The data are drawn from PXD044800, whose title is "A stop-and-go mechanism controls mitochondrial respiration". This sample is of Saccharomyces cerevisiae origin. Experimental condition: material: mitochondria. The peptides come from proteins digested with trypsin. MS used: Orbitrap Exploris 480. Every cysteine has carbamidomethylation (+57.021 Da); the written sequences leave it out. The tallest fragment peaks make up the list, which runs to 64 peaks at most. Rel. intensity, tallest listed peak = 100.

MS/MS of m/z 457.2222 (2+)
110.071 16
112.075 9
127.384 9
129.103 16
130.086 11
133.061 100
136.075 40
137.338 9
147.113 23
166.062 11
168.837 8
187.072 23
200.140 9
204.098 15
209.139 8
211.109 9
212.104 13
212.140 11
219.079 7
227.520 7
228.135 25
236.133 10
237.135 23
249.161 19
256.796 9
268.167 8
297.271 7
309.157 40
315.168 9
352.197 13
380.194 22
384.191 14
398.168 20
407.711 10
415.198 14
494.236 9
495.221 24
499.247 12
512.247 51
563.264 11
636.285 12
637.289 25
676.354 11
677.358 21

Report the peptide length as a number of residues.
It has 9 residues.

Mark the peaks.
y1 +N = 133.061, y2 +A = 204.098, y4 +PN = 415.198, y5 +P = 512.247, b2 +IN = 228.135, b3 +S = 315.168, b5 +SP = 499.247, y2-17 = 187.072, y4-17 = 398.168, y5-17 = 495.221, b2-17 = 211.109, b4-18 = 384.191, a2 = 200.140, int PN = 212.104, int PPN = 309.157, int PPNA = 380.194

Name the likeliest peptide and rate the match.
INSSPPNAN
Conf.: secure, 99%